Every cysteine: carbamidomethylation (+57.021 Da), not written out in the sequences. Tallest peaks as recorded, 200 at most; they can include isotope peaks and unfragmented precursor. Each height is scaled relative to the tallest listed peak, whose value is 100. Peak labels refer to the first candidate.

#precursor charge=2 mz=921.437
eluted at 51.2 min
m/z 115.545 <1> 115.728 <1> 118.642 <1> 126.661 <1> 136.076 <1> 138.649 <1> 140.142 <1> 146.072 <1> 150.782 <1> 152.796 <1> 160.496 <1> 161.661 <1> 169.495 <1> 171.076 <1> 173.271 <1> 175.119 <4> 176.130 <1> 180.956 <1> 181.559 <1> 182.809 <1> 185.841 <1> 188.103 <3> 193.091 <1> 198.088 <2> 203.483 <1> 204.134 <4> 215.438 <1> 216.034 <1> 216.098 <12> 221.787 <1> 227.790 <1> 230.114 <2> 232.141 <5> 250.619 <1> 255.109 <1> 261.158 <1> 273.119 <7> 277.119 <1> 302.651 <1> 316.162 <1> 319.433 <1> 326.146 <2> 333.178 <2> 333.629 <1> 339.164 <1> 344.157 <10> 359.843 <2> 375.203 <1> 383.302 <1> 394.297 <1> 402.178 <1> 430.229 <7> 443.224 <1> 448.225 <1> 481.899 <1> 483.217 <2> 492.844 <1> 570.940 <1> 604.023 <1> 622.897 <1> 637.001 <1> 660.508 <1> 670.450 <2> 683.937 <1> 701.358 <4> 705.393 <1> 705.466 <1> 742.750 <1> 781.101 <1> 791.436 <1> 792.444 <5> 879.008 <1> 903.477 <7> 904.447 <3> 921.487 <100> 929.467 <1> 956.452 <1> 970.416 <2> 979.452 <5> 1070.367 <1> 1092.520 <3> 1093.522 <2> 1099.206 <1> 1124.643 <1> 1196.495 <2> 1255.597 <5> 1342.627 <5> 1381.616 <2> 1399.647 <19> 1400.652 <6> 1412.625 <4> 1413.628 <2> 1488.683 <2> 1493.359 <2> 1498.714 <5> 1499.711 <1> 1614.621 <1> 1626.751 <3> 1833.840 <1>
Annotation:
136.08 immonium Y
188.10 a2
198.09 b2-H2O
204.13 y2
216.10 b2
230.11 TGA internal
255.11 b3-H2O
273.12 b3
316.16 a4
326.15 b4-H2O
333.18 y3
344.16 b4
430.23 y4
443.22 b5
483.22 b6-NH3
701.36 y6
979.45 y8
1255.60 y10
1342.63 y11
1399.65 y12
1400.65 y12 M+1
1498.71 y13
1499.71 y13 M+1
Hits:
1. NTGAVGSYIYDRDPEGK (confident, 99%)
Modifications: none
Elemental formula: C79H120N22O29
Monoisotopic mass: 1840.8592 Da
Matched intensity: 33%
From protein: Cysteine-rich protein 2 (CRIP2, P52943)
Location: 189-205
Taxon: Homo sapiens

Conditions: Sample organism: Homo sapiens. Recorded for this sample: clinical group: histologically normal; time: adult; material: urinary bladder; extract: basic reversed-phase peptide fractionation; method: basic reversed-phase fractionation, LTQ Orbitrap Elite; fraction: 04. Fragmentation used: HCD.